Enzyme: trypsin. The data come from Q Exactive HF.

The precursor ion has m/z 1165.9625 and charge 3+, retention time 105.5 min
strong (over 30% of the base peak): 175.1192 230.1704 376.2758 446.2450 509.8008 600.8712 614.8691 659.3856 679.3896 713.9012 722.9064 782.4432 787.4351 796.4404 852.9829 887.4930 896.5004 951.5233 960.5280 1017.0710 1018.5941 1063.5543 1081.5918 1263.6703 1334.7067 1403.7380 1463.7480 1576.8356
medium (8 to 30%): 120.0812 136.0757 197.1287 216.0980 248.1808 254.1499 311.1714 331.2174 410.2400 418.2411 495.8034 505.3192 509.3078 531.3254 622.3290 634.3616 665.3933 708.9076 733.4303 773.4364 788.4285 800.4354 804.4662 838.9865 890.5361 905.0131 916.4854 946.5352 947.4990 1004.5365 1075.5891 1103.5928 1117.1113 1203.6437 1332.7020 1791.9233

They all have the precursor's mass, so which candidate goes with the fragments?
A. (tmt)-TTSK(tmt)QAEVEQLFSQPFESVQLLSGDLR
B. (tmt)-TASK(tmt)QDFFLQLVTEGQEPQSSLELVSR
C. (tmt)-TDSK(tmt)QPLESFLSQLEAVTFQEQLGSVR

Answer: C
Ion types: b and y; matched: 3 for A, 2 for B and 27 for C.

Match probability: 0.99
Matched peaks: 120.0812: F immonium | 175.1192: y1 | 216.0980: internal-SQ | 230.1704: whole tag | 331.2174: b1 | 418.2411: y4 | 446.2450: b2 | 509.8008: b5 2+ | 531.3254: y5 | 614.8691: b7 2+ | 659.3856: y6 | 679.3896: b8 2+ | 713.9012: b9-H2O 2+ | 722.9064: b9 2+ | 787.4351: b10-H2O 2+ | 788.4285: y7 | 796.4404: b10 2+ | 852.9829: b11 2+ | 887.4930: b12-H2O 2+ | 890.5361: b4 | 896.5004: b12 2+ | 916.4854: y8 | 951.5233: b13-H2O 2+ | 960.5280: b13 2+ | 1017.0710: b14 2+ | 1018.5941: b5 | 1063.5543: y9 | 1081.5918: b15 2+ | 1117.1113: b16 2+ | 1263.6703: y11 | 1334.7067: y12 | 1463.7480: y13 | 1576.8356: y14 | 1791.9233: y16
Another precursor seems to contribute: (tmt)-QIEEAFGVSAAAPVGGVVVAAAAGAAAEAVEEK(tmt), 3+, precursor 1166.64. Ions: 376.2758: y1 | 505.3192: y2 | 634.3616: y3 | 733.4303: y4 | 800.4354: b5 | 804.4662: y5 | 947.4990: b6 | 1075.5891: y8 | 1103.5928: b8 | 1203.6437: y10 | 1332.7020: b11 | 1403.7380: b12